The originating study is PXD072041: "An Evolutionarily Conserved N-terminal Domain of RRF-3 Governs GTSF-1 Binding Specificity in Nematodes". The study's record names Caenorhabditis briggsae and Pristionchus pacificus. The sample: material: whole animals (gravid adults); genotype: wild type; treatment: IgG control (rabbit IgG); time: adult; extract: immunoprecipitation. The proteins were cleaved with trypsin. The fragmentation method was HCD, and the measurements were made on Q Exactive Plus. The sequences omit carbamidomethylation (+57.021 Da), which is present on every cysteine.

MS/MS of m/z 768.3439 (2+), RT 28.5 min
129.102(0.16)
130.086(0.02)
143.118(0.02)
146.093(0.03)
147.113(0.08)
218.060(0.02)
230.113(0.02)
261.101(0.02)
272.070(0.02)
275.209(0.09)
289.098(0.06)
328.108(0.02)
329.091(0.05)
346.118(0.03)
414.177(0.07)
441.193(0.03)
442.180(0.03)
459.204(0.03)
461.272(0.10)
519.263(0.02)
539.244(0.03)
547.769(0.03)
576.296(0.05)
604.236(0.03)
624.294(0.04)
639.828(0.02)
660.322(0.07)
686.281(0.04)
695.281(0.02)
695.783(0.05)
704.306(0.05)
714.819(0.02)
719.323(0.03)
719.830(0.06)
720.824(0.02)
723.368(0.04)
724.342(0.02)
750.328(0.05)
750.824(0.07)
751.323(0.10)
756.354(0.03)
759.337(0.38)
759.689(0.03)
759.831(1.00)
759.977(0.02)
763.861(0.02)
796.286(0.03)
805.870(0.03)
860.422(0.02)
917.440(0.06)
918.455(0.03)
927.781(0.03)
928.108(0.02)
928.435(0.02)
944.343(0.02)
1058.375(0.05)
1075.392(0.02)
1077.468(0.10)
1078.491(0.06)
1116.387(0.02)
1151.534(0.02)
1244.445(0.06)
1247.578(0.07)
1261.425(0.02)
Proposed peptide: QCGLCGHFDGEKK, low, 50% or QCGICGHFDGEKK, low, 50%
Annotation for the leading candidate:
ion	m/z
y1+	147.113
y2+	275.209
y4+	461.272
y5+	576.296
y6+	723.368
y7+	860.422
y8+	917.440
y9+	1077.468
y9++	539.244
y11+	1247.578
y11++	624.294
y12++	704.306
b2+	289.098
b3+	346.118
b4+	459.204
b9+	1075.392
b12++	695.281
y1-H2O+	129.102
y1-NH3+	130.086
b2-NH3+	272.070
b3-H2O+	328.108
b3-NH3+	329.091
b4-H2O+	441.193
b4-NH3+	442.180
b7-NH3+	796.286
b9-NH3+	1058.375
b11-NH3+	1244.445
b12-H2O++	686.281
a2+	261.101
precursor-H2O++	759.337
precursor-NH3++	759.831
int(CG)	218.060